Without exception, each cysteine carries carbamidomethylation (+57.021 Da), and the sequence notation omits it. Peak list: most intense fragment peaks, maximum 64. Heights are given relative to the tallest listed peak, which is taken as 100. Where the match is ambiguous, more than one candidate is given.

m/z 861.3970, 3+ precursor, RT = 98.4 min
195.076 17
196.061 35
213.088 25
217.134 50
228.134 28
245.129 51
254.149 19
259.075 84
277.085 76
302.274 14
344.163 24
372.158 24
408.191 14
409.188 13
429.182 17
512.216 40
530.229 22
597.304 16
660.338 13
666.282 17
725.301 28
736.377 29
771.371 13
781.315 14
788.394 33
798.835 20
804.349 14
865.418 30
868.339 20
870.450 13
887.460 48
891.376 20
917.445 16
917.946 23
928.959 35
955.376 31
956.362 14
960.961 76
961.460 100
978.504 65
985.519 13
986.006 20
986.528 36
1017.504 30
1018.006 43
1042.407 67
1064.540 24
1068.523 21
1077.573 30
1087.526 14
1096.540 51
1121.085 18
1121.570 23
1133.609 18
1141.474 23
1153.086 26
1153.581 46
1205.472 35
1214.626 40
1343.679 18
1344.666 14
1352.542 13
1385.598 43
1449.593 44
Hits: {"VQFDLGQVVFPFYSSSDEQSM(+15.99)R": "99%"}
PTMs: oxidation on M21 | Calculated monoisotopic mass: 2581.1795 Da | Precursor error: -4.0 ppm | Bonds covered: 14 of 21 | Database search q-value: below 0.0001 | Source protein: NADH dehydrogenase (Ubiquinone) (NDA, D7FUY2) | Location: 81-102 | Taxon: Ectocarpus siliculosus | Order not fixed by the main ion series: V1-Q2, F3-G6, E18-Q19, S20-R22
Assignments:
ion	m/z
b2+	228.134
PFY internal	408.191
y3+	409.188
b6+	660.338
y5+	666.282
y12++	725.301
b7-NH3+	771.371
y6+	781.315
b7+	788.394
y13++	798.835
y7-CH4SO+	804.349
y7+	868.339
b8+	887.460
y8-CH4SO+	891.376
y8+	955.376
b9+	986.528
y9+	1042.407
b10+	1133.609
y10-CH4SO+	1141.474
y10+	1205.472
y11+	1352.542
y12-CH4SO+	1385.598
y12+	1449.593
Likely interfering peptide: EM(+15.99)IGTISTEM(+15.99)LEHVLESFAQGAR [z=3] - b2+ 277.085, y7+ 736.377, y8+ 865.418, y9+ 978.504, y10+ 1077.573, y11+ 1214.626

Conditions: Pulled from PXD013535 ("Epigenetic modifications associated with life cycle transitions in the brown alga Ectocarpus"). Taxonomy: Ectocarpus siliculosus. Protease for the digest: trypsin. The fragmentation method was HCD, and the measurements were made on Q Exactive HF-X.